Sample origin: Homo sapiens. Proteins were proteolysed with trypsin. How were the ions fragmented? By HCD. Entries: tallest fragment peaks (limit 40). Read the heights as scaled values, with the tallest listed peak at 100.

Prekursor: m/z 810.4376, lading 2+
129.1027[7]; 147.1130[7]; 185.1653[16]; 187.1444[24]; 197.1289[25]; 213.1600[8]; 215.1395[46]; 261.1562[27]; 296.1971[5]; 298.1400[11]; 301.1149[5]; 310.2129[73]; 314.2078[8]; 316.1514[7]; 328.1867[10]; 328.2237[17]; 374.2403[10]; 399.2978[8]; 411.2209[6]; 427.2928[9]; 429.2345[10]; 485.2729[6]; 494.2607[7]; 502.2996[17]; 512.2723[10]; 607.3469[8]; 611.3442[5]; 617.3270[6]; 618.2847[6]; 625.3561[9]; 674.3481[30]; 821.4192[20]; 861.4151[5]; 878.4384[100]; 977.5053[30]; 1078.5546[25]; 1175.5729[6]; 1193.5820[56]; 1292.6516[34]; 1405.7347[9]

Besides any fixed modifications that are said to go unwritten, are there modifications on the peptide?
No modification to report.

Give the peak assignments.
| m/z | ion |
|---|---|
| 129.1027 | y1-H2O |
| 147.1130 | y1 |
| 185.1653 | int IV-CO |
| 187.1444 | a2 |
| 197.1289 | b2-H2O |
| 213.1600 | int IV |
| 215.1395 | b2 |
| 261.1562 | y2 |
| 296.1971 | int TIV-H2O |
| 298.1400 | int VDT-H2O |
| 301.1149 | int GDQ |
| 310.2129 | b3-H2O |
| 314.2078 | int TIV |
| 316.1514 | int VDT |
| 328.1867 | int IVD |
| 328.2237 | b3 |
| 374.2403 | y3 |
| 399.2978 | a4 |
| 427.2928 | b4 |
| 429.2345 | int TIVD |
| 485.2729 | y4-NH3 |
| 502.2996 | y4 |
| 617.3270 | y5 |
| 625.3561 | b6-H2O |
| 674.3481 | y6 |
| 821.4192 | y7 |
| 861.4151 | y8-NH3 |
| 878.4384 | y8 |
| 977.5053 | y9 |
| 1078.5546 | y10 |
| 1175.5729 | y11-H2O |
| 1193.5820 | y11 |
| 1292.6516 | y12 |
| 1405.7347 | y13 |

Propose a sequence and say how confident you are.
LTIVDTVGFGDQINK
Conf.: 85%
Not ruled out: LTIVN(+0.98)TVGFGDQINK (5%)
Different peptides fit this precursor.

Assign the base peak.
m/z 878.4384 is labelled y8, which refers to the last 8 residues (GFGDQINK), charge 1+.

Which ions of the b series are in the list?
b2, b3 and b4.

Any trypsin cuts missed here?
There are none.